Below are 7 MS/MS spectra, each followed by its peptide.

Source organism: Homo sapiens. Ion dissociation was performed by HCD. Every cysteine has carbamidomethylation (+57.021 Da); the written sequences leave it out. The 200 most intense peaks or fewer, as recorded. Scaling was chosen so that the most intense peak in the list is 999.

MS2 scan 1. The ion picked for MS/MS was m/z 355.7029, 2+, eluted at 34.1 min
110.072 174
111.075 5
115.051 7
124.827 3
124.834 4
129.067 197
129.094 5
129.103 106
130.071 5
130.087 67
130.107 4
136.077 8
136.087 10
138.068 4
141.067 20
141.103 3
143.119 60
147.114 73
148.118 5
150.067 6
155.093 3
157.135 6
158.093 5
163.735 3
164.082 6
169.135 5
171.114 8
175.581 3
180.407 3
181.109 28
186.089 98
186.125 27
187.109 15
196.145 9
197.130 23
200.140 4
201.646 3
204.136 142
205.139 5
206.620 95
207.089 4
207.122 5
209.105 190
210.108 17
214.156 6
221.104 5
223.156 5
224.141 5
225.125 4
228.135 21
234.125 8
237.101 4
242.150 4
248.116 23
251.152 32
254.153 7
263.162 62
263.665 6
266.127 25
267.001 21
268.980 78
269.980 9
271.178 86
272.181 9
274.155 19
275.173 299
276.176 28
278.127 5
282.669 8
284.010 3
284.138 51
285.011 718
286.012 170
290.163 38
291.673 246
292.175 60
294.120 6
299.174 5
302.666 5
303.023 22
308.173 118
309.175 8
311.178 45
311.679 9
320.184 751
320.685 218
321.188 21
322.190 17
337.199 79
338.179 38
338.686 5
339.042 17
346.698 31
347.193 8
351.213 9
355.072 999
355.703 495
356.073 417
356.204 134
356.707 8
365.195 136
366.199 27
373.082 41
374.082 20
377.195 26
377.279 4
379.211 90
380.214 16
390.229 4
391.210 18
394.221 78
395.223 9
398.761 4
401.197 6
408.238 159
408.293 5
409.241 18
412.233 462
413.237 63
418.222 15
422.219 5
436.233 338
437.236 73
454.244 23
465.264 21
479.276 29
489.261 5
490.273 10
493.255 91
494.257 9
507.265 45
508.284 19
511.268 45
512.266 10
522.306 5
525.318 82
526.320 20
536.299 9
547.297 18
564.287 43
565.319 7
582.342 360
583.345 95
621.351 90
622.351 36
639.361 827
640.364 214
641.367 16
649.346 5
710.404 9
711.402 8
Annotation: 147.114 y1, 204.136 y2, 275.173 y3, 412.233 y4, 206.620 y4^2, 525.318 y5, 263.162 y5^2, 582.342 y6, 291.673 y6^2, 639.361 y7, 320.184 y7^2, 129.067 b2, 186.089 b3, 299.174 b4, 436.233 b5, 507.265 b6, 564.287 b7, 129.103 y1-H2O, 130.087 y1-NH3, 186.125 y2-H2O, 187.109 y2-NH3, 394.221 y4-H2O, 418.222 b5-H2O, 489.261 b6-H2O, 158.093 a3, 271.178 a4, 408.238 a5, 479.276 a6, 536.299 a7, 346.698 precursor-H2O^2, 347.193 precursor-NH3^2, 355.703 precursor^2, 115.051 internal GG, 143.119 internal GL-CO, 171.114 internal GL, 181.109 internal HA-CO, 209.105 internal HA, 223.156 internal LH-CO, 228.135 internal GGL, 251.152 internal LH, 266.127 internal HAG, 308.173 internal GLH, 322.190 internal LHA, 365.195 internal GGLH, 379.211 internal GLHA, 110.072 imm(H), 111.075 imm(H) M+1, 130.071 b2 M+1, 130.107 y1-H2O M+1, 148.118 y1 M+1, 205.139 y2 M+1, 207.122 y4^2 M+1, 210.108 internal HA M+1, 263.665 y5^2 M+1, 272.181 a4 M+1, 276.176 y3 M+1, 292.175 y6^2 M+1, 309.175 internal GLH M+1, 320.685 y7^2 M+1, 321.188 y7^2 M+2, 356.204 precursor^2 M+1, 356.707 precursor^2 M+2, 366.199 internal GGLH M+1, 380.214 internal GLHA M+1, 395.223 y4-H2O M+1, 409.241 a5 M+1, 413.237 y4 M+1, 437.236 b5 M+1, 526.320 y5 M+1, 583.345 y6 M+1, 640.364 y7 M+1, 641.367 y7 M+2
Assignment: AGGLHAGK
Probability correct: 0.99
Runners-up: none
Mass error: +5.8 ppm; Bond coverage: 7 of 7; Protein's organism: Homo sapiens; Observed mass: 709.391 Da

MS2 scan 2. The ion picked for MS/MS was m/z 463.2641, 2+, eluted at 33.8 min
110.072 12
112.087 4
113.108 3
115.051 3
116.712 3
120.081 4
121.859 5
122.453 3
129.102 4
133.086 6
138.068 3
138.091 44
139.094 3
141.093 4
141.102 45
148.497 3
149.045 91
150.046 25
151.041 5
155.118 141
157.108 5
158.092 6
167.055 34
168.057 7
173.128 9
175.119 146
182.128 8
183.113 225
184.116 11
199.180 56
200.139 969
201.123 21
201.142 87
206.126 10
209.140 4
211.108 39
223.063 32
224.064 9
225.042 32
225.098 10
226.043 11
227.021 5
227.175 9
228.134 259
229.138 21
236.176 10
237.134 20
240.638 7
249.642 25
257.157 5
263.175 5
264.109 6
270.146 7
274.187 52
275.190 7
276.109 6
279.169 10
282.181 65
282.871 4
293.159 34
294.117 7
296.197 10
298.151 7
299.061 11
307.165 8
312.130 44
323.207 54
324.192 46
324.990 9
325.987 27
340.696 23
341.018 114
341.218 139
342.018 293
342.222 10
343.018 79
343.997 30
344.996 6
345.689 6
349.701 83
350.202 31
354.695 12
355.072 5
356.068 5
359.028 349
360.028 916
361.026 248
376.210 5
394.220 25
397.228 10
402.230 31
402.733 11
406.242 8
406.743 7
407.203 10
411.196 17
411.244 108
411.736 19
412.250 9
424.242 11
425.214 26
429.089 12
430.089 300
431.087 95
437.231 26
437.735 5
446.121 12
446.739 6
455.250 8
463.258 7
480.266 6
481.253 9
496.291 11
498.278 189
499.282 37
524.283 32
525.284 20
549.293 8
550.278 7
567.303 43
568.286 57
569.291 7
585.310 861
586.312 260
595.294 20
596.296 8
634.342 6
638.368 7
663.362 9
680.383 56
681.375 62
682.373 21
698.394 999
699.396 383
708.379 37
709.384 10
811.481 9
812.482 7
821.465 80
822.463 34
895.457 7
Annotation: 175.119 y1, 274.187 y2, 411.244 y3, 498.278 y4, 249.642 y4^2, 585.310 y5, 293.159 y5^2, 698.394 y6, 349.701 y6^2, 811.481 y7, 406.242 y7^2, 228.134 b2, 341.218 b3, 376.210 b7^2, 157.108 y1-H2O, 158.092 y1-NH3, 257.157 y2-NH3, 394.220 y3-NH3, 480.266 y4-H2O, 481.253 y4-NH3, 240.638 y4-H2O^2, 567.303 y5-H2O, 568.286 y5-NH3, 680.383 y6-H2O, 340.696 y6-H2O^2, 211.108 b2-NH3, 323.207 b3-H2O, 324.192 b3-NH3, 200.139 a2, 173.128 internal LS-CO, 183.113 internal LS-H2O, 199.180 internal LL-CO, 201.123 internal LS, 209.140 internal HV-CO, 225.098 internal SH, 227.175 internal LL, 237.134 internal HV, 294.117 internal SSH-H2O, 312.130 internal SSH, 411.196 internal SSHV, 425.214 internal LSSH, 110.072 imm(H), 112.087 imm(R-NH3), 184.116 internal LS-H2O M+1, 201.142 a2 M+1, 229.138 b2 M+1, 275.190 y2 M+1, 342.222 b3 M+1, 350.202 y6^2 M+1, 406.743 y7^2 M+1, 412.250 y3 M+1, 499.282 y4 M+1, 569.291 y5-NH3 M+1, 586.312 y5 M+1, 699.396 y6 M+1, 812.482 y7 M+1
Assignment: NLLSSHVR
Probability correct: 0.99
Runners-up: none
Mass error: -0.5 ppm; Bond coverage: 7 of 7; Protein's organism: Homo sapiens; Observed mass: 924.514 Da

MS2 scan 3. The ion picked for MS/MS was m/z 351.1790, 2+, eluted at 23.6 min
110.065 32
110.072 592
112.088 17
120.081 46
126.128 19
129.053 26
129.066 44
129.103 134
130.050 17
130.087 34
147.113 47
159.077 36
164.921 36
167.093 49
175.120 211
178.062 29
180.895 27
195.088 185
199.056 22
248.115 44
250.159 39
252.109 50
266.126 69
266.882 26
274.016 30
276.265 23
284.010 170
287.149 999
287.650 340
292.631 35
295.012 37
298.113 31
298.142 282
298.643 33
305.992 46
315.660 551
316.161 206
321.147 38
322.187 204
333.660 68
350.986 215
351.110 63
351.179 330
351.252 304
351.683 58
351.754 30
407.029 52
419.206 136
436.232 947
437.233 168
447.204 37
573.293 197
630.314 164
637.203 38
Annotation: 175.120 y1, 322.187 y2, 436.232 y3, 573.293 y4, 287.149 y4^2, 630.314 y5, 315.660 y5^2, 129.066 b2, 266.126 b3, 419.206 y3-NH3, 248.115 b3-H2O, 351.179 precursor^2, 167.093 internal GH-CO, 195.088 internal GH, 252.109 internal HN, 110.072 imm(H), 112.088 imm(R-NH3), 120.081 imm(F), 287.650 y4^2 M+1, 316.161 y5^2 M+1, 351.683 precursor^2 M+1, 437.233 y3 M+1
Assignment: AGHNFR
Probability correct: 0.98
Runners-up: none
Mass error: +4.2 ppm; Bond coverage: 5 of 5; Protein's organism: Homo sapiens; Observed mass: 700.343 Da

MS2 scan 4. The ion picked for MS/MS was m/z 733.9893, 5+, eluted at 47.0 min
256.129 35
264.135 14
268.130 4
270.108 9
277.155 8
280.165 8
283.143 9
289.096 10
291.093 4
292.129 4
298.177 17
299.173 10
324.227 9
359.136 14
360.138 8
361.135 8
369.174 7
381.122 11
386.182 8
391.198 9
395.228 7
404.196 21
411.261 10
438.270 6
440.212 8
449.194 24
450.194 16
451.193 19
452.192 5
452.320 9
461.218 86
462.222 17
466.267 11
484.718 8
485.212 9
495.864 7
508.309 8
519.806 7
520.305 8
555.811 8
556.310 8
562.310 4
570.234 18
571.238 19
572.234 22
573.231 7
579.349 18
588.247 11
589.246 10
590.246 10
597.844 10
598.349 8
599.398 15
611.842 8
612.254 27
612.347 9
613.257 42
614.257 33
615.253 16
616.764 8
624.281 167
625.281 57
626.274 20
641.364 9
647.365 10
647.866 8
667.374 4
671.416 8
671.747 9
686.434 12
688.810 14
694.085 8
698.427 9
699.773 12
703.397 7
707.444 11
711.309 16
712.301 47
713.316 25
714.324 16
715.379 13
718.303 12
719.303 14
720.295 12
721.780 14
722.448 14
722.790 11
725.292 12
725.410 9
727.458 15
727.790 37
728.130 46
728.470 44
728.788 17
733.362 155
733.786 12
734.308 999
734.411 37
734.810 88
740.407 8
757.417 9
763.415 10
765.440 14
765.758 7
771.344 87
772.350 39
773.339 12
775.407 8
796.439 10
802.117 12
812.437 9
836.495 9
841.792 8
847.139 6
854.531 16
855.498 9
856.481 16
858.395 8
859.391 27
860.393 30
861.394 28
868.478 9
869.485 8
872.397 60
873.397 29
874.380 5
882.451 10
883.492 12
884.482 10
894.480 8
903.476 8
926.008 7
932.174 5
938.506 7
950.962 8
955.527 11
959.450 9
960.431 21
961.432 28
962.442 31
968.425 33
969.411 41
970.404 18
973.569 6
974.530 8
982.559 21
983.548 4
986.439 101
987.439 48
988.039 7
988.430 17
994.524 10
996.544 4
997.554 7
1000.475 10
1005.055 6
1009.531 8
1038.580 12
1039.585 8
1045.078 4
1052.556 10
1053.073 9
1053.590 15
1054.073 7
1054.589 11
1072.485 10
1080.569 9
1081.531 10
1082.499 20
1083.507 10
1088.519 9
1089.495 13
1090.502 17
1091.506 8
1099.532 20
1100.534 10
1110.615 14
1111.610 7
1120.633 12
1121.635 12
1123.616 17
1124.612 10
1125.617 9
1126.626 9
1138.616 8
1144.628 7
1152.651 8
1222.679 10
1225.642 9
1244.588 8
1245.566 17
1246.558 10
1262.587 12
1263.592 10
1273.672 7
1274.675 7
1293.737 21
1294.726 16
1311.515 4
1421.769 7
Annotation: 404.196 y3, 461.218 y4, 624.281 y5, 771.344 y6, 386.182 y6^2, 872.397 y7, 986.439 y8, 1099.532 y9, 1262.587 y10, 256.129 b3, 466.267 b5, 579.349 b6, 707.444 b7, 1123.616 b11, 562.310 b11^2, 1222.679 b12, 611.842 b12^2, 647.365 b13^2, 996.544 b19^2, 968.425 y8-H2O, 969.411 y8-NH3, 484.718 y8-H2O^2, 485.212 y8-NH3^2, 1082.499 y9-NH3, 1244.588 y10-H2O, 1245.566 y10-NH3, 836.495 b8-H2O, 988.039 b19-NH3^2, 438.270 a5, 733.786 precursor^5, 264.135 internal QY-CO, 270.108 internal PGD, 277.155 internal YL, 280.165 internal SPI-H2O, 292.129 internal QY, 298.177 internal SPI, 299.173 internal AVQ, 324.227 internal PII, 369.174 internal PGDV, 381.122 internal YGC, 391.198 internal VQY, 395.228 internal PSPI, 411.261 internal SPII, 440.212 internal PGDVA, 452.320 internal PIIK, 508.309 internal PSPII, 462.222 y4 M+1, 612.347 b12^2 M+1, 625.281 y5 M+1, 647.866 b13^2 M+1, 772.350 y6 M+1, 873.397 y7 M+1, 987.439 y8 M+1, 1083.507 y9-NH3 M+1, 1100.534 y9 M+1, 1124.612 b11 M+1, 1125.617 b11 M+2, 1126.626 b11 M+3, 1263.592 y10 M+1
Assignment: APSPIIKFPGDVAPKTDKELAVQYLNTFYGCPK selected as M+1
Probability correct: 0.90
Runners-up: none
Bond coverage: 16 of 32; Protein's organism: Homo sapiens; Observed mass: 3664.910 Da (M+1 peak)

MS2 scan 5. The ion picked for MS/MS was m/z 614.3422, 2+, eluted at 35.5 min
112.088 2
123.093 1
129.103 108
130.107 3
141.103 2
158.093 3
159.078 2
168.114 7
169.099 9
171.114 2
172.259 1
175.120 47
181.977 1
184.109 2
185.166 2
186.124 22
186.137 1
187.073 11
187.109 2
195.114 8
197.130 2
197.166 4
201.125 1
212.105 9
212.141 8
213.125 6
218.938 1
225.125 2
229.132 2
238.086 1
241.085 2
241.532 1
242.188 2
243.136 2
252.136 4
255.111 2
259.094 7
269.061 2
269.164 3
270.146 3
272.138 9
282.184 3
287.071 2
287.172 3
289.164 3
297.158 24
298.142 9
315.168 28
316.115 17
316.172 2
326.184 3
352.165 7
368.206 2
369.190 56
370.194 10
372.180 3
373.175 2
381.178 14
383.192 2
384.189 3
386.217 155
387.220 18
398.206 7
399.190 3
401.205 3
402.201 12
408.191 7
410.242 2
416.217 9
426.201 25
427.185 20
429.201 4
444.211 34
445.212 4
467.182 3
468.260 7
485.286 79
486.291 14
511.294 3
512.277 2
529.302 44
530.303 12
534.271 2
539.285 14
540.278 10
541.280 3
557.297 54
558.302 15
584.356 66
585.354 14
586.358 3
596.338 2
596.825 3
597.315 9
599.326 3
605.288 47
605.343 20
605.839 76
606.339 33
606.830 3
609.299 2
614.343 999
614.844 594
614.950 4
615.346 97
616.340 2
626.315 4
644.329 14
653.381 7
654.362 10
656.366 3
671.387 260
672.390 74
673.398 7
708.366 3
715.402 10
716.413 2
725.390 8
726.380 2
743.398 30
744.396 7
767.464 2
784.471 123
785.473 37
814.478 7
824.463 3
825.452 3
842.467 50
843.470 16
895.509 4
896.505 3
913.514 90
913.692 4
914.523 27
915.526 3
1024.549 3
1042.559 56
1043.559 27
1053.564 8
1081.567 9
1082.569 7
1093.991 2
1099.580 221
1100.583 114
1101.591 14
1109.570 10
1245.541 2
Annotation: 175.120 y1, 289.164 y2, 386.217 y3, 485.286 y4, 584.356 y5, 671.387 y6, 784.471 y7, 913.514 y8, 1042.559 y9, 1099.580 y10, 186.124 b2, 315.168 b3, 444.211 b4, 557.297 b5, 644.329 b6, 743.398 b7, 842.467 b8, 1053.564 b10, 158.093 y1-NH3, 272.138 y2-NH3, 368.206 y3-H2O, 369.190 y3-NH3, 468.260 y4-NH3, 653.381 y6-H2O, 654.362 y6-NH3, 895.509 y8-H2O, 1024.549 y9-H2O, 1081.567 y10-H2O, 168.114 b2-H2O, 169.099 b2-NH3, 297.158 b3-H2O, 298.142 b3-NH3, 426.201 b4-H2O, 427.185 b4-NH3, 539.285 b5-H2O, 270.146 b5-H2O^2, 626.315 b6-H2O, 725.390 b7-H2O, 824.463 b8-H2O, 287.172 a3, 416.217 a4, 529.302 a5, 715.402 a7, 614.343 precursor^2, 159.078 internal GE-CO, 184.109 internal PN-CO, 187.073 internal GE, 187.109 internal SV, 197.130 internal VP, 201.125 internal IS, 212.105 internal PN, 225.125 internal EI-H2O, 241.085 internal EE-H2O, 243.136 internal EI, 259.094 internal EE, 316.115 internal GEE, 372.180 internal EEI, 410.242 internal VVPN, 429.201 internal GEEI, 112.088 imm(R-NH3), 316.172 b3 M+1, 370.194 y3-NH3 M+1, 387.220 y3 M+1, 445.212 b4 M+1, 486.291 y4 M+1, 530.303 a5 M+1, 558.302 b5 M+1, 585.354 y5 M+1, 586.358 y5 M+2, 614.844 precursor^2 M+1, 615.346 precursor^2 M+2, 672.390 y6 M+1, 673.398 y6 M+2, 744.396 b7 M+1, 785.473 y7 M+1, 843.470 b8 M+1, 896.505 y8-H2O M+1, 914.523 y8 M+1, 915.526 y8 M+2, 1043.559 y9 M+1, 1082.569 y10-H2O M+1, 1100.583 y10 M+1, 1101.591 y10 M+2
Assignment: KGEEISVVPNR
Probability correct: 0.99
Runners-up: none
Mass error: +6.5 ppm; Bond coverage: 10 of 10; Protein's organism: Homo sapiens; Observed mass: 1226.670 Da

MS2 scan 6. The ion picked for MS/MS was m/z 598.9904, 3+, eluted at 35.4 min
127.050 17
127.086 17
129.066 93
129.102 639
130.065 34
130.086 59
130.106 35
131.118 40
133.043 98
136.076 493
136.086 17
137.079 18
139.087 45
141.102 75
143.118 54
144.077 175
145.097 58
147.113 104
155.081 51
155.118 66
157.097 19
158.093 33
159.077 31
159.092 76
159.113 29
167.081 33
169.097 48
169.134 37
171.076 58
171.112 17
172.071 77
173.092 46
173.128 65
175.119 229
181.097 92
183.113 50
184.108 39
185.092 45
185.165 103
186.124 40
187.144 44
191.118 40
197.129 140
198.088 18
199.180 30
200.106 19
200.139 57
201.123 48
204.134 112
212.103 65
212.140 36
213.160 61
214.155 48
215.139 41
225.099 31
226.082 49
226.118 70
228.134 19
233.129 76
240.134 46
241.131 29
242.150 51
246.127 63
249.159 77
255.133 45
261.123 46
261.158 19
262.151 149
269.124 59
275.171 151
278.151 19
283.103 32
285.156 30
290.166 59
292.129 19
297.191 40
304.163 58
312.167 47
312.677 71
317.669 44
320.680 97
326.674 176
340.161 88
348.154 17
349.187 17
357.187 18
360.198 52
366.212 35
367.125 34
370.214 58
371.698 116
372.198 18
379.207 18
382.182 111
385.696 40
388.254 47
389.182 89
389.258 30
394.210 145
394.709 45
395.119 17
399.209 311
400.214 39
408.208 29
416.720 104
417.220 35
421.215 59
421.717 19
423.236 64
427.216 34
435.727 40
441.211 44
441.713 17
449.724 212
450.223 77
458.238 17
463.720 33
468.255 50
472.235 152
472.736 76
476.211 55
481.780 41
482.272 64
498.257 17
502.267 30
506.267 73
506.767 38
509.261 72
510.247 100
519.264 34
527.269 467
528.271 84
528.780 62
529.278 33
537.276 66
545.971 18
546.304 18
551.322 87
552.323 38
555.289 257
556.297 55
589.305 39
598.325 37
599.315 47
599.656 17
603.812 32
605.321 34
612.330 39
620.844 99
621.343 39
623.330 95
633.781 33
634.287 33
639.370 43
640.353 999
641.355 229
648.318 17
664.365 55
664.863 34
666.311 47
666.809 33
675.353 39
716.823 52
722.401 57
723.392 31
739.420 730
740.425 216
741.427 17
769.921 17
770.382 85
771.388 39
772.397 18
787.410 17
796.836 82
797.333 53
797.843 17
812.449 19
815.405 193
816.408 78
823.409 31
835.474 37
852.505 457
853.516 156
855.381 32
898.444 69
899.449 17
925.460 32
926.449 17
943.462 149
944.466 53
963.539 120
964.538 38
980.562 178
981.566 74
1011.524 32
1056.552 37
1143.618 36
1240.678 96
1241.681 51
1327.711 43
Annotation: 175.119 y1, 262.151 y2, 399.209 y3, 200.106 y3^2, 527.269 y4, 640.353 y5, 320.680 y5^2, 739.420 y6, 370.214 y6^2, 852.505 y7, 980.562 y8, 1143.618 y9, 1240.678 y10, 620.844 y10^2, 1327.711 y11, 664.365 y11^2, 812.449 y14^2, 172.071 b2, 269.124 b3, 340.161 b4, 468.255 b5, 555.289 b6, 278.151 b6^2, 326.674 b7^2, 815.405 b8, 408.208 b8^2, 943.462 b9, 472.235 b9^2, 1056.552 b10, 528.780 b10^2, 158.093 y1-NH3, 382.182 y3-NH3, 509.261 y4-H2O, 510.247 y4-NH3, 255.133 y4-H2O^2, 623.330 y5-NH3, 312.167 y5-NH3^2, 722.401 y6-NH3, 835.474 y7-NH3, 963.539 y8-NH3, 481.780 y8-H2O^2, 482.272 y8-NH3^2, 612.330 y10-NH3^2, 226.118 b5-NH3^2, 537.276 b6-H2O, 317.669 b7-H2O^2, 925.460 b9-H2O, 463.720 b9-NH3^2, 144.077 a2, 241.131 a3, 787.410 a8, 127.086 internal GP-CO, 141.102 internal PA-CO, 155.081 internal GP, 157.097 internal SP-CO, 167.081 internal SP-H2O, 169.097 internal PA, 185.092 internal SP, 185.165 internal LV-CO, 200.139 internal AK, 213.160 internal LV, 214.155 internal QL-CO, 225.099 internal HS, 233.129 internal PY-CO, 242.150 internal QL, 261.123 internal PY, 292.129 internal YQ, 297.191 internal PAK, 348.154 internal SPY, 379.207 internal LQH, 389.182 internal PYQ, 476.211 internal SPYQ, 502.267 internal PYQL, 136.076 imm(Y), 137.079 imm(Y) M+1, 400.214 y3 M+1, 472.736 b9^2 M+1, 528.271 y4 M+1, 529.278 b10^2 M+1, 556.297 b6 M+1, 621.343 y10^2 M+1, 641.355 y5 M+1, 664.863 y11^2 M+1, 740.425 y6 M+1, 741.427 y6 M+2, 816.408 b8 M+1, 944.466 b9 M+1, 964.538 y8-NH3 M+1, 981.566 y8 M+1, 1241.681 y10 M+1
Assignment: [Carbamyl]-AGPAKSPYQLVLQHSR
Probability correct: 0.99
Runners-up: none
Mass error: -2.4 ppm; Bond coverage: 14 of 15; Protein's organism: Homo sapiens; Observed mass: 1793.949 Da

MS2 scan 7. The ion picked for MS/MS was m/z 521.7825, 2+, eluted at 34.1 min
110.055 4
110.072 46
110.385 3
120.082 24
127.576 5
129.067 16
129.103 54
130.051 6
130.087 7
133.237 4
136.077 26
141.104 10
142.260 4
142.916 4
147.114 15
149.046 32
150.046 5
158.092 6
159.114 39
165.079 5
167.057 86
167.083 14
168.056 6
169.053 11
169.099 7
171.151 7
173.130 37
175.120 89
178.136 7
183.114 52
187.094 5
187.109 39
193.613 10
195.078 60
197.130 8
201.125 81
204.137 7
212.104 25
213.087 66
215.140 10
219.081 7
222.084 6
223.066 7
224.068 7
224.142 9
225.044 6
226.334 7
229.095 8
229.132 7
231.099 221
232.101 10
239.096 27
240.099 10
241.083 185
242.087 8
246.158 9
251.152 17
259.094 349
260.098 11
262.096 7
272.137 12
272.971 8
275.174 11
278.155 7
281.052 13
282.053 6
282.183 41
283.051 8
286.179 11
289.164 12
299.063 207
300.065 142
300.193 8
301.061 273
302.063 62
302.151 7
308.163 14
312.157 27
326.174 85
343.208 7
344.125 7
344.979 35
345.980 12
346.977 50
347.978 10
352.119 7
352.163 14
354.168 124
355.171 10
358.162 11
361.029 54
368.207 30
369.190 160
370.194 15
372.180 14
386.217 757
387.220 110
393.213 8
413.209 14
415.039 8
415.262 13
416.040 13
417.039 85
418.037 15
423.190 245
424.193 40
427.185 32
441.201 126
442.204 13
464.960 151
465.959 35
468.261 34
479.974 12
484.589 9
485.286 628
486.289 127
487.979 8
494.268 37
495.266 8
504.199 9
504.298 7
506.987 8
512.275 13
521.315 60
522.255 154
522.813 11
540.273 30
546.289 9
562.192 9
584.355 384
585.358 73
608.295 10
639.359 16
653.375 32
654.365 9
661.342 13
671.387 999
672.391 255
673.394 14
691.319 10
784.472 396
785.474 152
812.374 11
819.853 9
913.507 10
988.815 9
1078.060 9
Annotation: 175.120 y1, 289.164 y2, 386.217 y3, 485.286 y4, 584.355 y5, 671.387 y6, 784.472 y7, 259.094 b2, 372.180 b3, 158.092 y1-NH3, 272.137 y2-NH3, 368.207 y3-H2O, 369.190 y3-NH3, 468.261 y4-NH3, 653.375 y6-H2O, 654.365 y6-NH3, 241.083 b2-H2O, 354.168 b3-H2O, 441.201 b4-H2O, 540.273 b5-H2O, 231.099 a2, 159.114 internal SV-CO, 169.099 internal SV-H2O, 173.130 internal IS-CO, 183.114 internal IS-H2O, 187.109 internal SV, 197.130 internal VP, 201.125 internal IS, 212.104 internal PN, 282.183 internal ISV-H2O, 286.179 internal SVV, 300.193 internal ISV, 232.101 a2 M+1, 242.087 b2-H2O M+1, 260.098 b2 M+1, 355.171 b3-H2O M+1, 370.194 y3-NH3 M+1, 387.220 y3 M+1, 442.204 b4-H2O M+1, 486.289 y4 M+1, 585.358 y5 M+1, 672.391 y6 M+1, 673.394 y6 M+2, 785.474 y7 M+1
Assignment: EEISVVPNR
Probability correct: 0.99
Runners-up: none
Mass error: +4.8 ppm; Bond coverage: 7 of 8; Protein's organism: Homo sapiens; Observed mass: 1041.550 Da